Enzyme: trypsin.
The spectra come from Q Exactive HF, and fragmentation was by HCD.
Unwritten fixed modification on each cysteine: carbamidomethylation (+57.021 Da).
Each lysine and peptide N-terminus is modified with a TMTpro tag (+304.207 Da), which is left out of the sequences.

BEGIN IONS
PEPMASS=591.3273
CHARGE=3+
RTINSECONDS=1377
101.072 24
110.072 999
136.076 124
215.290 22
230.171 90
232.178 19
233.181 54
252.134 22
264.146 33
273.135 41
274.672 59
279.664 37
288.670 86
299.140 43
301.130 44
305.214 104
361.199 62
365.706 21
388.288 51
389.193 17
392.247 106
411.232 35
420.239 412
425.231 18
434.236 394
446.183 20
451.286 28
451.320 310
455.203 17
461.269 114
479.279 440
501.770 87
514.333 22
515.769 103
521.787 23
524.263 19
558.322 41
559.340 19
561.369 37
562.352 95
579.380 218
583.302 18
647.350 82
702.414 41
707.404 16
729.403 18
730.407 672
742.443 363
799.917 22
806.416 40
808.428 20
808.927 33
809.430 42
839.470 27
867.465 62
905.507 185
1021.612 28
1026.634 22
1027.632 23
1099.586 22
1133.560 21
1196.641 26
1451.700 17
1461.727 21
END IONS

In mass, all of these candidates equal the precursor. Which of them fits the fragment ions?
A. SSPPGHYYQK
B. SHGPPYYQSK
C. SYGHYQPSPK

Option A.

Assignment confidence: 99%
Marked peaks: 451.320 (y1 +K); 579.380 (y2 +Q); 742.443 (y3 +Y); 905.507 (y4 +Y); 521.787 (y5^2 +H); 1099.586 (y6 +G); 1196.641 (y7 +P); 647.350 (y8^2 +P); 392.247 (b1 +S); 479.279 (b2 +S); 730.407 (b5 +PPG); 867.465 (b6 +H); 434.236 (b6^2); 515.769 (b7^2 +Y); 561.369 (y2-H2O); 562.352 (y2-NH3); 461.269 (b2-H2O); 558.322 (b3-H2O); 425.231 (b6-H2O^2); 451.286 (a2); 702.414 (a5); 839.470 (a6); 252.134 (PPG internal); 273.135 (HY-CO internal); 301.130 (HY internal); 389.193 (PPGH internal); 455.203 (PGHY internal); 101.072 (Imm-Q); 110.072 (Imm-H); 136.076 (Imm-Y); 305.214 (cleaved tag)